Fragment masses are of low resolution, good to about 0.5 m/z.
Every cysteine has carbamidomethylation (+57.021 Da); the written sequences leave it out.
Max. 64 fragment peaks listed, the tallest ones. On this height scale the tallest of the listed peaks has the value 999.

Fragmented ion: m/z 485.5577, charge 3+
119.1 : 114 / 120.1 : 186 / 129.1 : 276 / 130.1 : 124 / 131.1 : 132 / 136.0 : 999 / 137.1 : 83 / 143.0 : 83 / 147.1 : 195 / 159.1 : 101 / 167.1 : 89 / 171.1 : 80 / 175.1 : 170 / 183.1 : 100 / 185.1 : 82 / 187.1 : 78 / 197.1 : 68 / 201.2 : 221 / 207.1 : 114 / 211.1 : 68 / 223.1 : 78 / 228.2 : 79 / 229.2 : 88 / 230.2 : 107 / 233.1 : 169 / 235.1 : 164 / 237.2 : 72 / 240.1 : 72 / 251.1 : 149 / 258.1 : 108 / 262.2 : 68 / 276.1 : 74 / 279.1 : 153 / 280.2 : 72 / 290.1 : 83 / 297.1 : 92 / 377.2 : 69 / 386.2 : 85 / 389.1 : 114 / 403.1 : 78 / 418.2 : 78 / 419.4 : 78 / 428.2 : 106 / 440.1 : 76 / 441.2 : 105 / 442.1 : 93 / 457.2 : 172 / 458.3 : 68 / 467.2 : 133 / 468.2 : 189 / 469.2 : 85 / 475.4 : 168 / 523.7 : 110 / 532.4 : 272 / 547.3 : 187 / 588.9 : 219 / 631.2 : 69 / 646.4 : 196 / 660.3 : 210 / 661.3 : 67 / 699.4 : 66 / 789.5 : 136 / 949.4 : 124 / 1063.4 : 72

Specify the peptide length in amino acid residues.
11 amino acid residues.

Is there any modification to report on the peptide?
Modifications to report: none.

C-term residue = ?
That is arginine (R).

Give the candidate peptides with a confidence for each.
YDLNCEIEKDR
Posterior probability: 0.99

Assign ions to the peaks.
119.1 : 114 none / 120.1 : 186 none / 129.1 : 276 none / 130.1 : 124 none / 131.1 : 132 none / 136.0 : 999 immonium Y / 137.1 : 83 none / 143.0 : 83 none / 147.1 : 195 none / 159.1 : 101 none / 167.1 : 89 none / 171.1 : 80 none / 175.1 : 170 y1 / 183.1 : 100 none / 185.1 : 82 none / 187.1 : 78 none / 197.1 : 68 none / 201.2 : 221 none / 207.1 : 114 none / 211.1 : 68 none / 223.1 : 78 none / 228.2 : 79 none / 229.2 : 88 none / 230.2 : 107 none / 233.1 : 169 none / 235.1 : 164 none / 237.2 : 72 none / 240.1 : 72 none / 251.1 : 149 a2 / 258.1 : 108 none / 262.2 : 68 none / 276.1 : 74 none / 279.1 : 153 b2 / 280.2 : 72 none / 290.1 : 83 y2 / 297.1 : 92 none / 377.2 : 69 none / 386.2 : 85 none / 389.1 : 114 b6-18(2+) / 403.1 : 78 none / 418.2 : 78 y3 / 419.4 : 78 none / 428.2 : 106 none / 440.1 : 76 none / 441.2 : 105 none / 442.1 : 93 none / 457.2 : 172 none / 458.3 : 68 none / 467.2 : 133 none / 468.2 : 189 none / 469.2 : 85 none / 475.4 : 168 y7(2+) / 523.7 : 110 none / 532.4 : 272 y8(2+) / 547.3 : 187 y4 / 588.9 : 219 y9(2+) / 631.2 : 69 none / 646.4 : 196 y10(2+) / 660.3 : 210 y5 / 661.3 : 67 y5 13C / 699.4 : 66 none / 789.5 : 136 y6 / 949.4 : 124 y7 / 1063.4 : 72 y8